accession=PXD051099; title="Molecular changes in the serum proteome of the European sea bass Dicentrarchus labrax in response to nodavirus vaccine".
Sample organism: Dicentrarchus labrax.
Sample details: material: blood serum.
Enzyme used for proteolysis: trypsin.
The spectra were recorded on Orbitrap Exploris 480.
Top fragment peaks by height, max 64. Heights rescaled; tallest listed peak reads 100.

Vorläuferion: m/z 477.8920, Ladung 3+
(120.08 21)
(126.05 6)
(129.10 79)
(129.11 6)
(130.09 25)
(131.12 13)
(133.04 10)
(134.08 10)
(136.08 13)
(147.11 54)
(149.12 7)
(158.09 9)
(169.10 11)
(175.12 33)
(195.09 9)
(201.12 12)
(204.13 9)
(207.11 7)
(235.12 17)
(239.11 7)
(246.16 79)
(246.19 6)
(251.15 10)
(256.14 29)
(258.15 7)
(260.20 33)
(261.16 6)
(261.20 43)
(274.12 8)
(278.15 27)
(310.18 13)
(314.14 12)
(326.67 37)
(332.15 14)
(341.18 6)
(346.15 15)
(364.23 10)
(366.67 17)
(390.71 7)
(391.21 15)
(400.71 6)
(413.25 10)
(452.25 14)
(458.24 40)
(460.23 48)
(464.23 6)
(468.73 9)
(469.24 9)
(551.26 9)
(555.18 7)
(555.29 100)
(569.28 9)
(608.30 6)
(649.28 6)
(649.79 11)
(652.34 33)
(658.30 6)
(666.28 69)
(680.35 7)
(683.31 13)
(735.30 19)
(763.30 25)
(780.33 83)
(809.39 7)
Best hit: GRYSSDNPPPDAR - 0.99
Chemical formula: C59H90N20O22; Monoisotopic mass: 1430.6539 Da; Intensity explained: 44%; Bond coverage: 8 of 12; Precursor neutral mass: 1430.654 Da
Fragment matches:
- y5, 555.29
- b7, 780.33
- y2, 246.16
- b6, 666.28
- y4, 458.24
- y6²⁺, 326.67
- y1, 175.12
- y6, 652.34
- y5²⁺, 278.15
- b7-NH3, 763.30
- Y immonium, 136.08
- b5, 551.26
- y1-NH3, 158.09
- R immonium, 129.11
- b4, 464.23